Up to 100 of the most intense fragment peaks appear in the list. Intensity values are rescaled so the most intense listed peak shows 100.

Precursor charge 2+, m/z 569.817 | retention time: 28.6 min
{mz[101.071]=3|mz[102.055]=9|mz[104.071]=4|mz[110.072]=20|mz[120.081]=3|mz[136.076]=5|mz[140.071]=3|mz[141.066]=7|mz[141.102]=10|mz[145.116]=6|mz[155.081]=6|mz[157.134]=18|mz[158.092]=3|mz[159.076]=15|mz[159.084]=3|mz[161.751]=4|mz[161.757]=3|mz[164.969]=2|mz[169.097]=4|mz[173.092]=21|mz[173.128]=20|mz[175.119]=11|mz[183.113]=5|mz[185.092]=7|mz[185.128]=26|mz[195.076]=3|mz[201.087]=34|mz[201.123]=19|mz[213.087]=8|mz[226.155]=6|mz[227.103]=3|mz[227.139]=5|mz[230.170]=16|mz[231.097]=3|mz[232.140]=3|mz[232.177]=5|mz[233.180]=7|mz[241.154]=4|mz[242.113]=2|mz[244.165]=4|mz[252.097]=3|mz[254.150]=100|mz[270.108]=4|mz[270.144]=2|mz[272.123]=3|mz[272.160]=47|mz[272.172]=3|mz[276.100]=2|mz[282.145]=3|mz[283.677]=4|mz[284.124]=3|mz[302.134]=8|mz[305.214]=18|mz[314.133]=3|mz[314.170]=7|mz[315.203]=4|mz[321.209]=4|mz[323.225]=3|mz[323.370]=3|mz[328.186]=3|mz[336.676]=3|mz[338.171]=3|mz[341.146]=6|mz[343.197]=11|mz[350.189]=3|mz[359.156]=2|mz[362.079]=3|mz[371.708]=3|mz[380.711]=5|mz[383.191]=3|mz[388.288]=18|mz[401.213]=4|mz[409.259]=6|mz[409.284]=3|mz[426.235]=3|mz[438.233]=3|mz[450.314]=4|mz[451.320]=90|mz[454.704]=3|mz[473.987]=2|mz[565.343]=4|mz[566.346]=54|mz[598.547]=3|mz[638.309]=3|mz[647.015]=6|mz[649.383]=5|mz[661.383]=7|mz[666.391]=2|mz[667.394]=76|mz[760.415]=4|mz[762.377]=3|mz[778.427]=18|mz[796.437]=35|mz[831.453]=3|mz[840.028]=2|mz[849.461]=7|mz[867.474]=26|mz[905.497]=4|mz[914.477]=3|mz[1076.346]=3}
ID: ASLAETDK[+304.2071]
Assignment confidence: confident, 99%
Mods: a TMTpro tag on K8
Calculated monoisotopic mass: 1137.6202 Da
Matched intensity: 69%
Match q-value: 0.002
Species: Homo sapiens
Fragment annotation: 254.15 b3-H2O; 451.32 y1; 667.39 y3; 566.35 y2; 272.16 b3; 796.44 y4; 201.09 int(AE); 867.47 y5; 185.13 int(LA); 173.09 int(AE-CO); 173.13 int(SL-CO); 201.12 int(SL); 157.13 int(LA-CO); 778.43 y4-H2O; 305.21 intact tag; 159.08 b2; 343.20 b4; 102.06 immonium E; 213.09 int(ET-H2O); 302.13 int(AET); 314.17 int(LAE); 849.46 y5-H2O; 141.07 b2-H2O; 649.38 y3-H2O; 183.11 int(SL-H2O); 315.20 a4; 244.17 a3; 284.12 int(AET-H2O); 231.10 int(ET)

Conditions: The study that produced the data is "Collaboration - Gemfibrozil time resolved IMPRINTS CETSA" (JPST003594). The sample originates from Homo sapiens. Experimental condition: strain: PC3; fraction: 18. Digest: trypsin. Instrument: Q Exactive; fragmentation: HCD.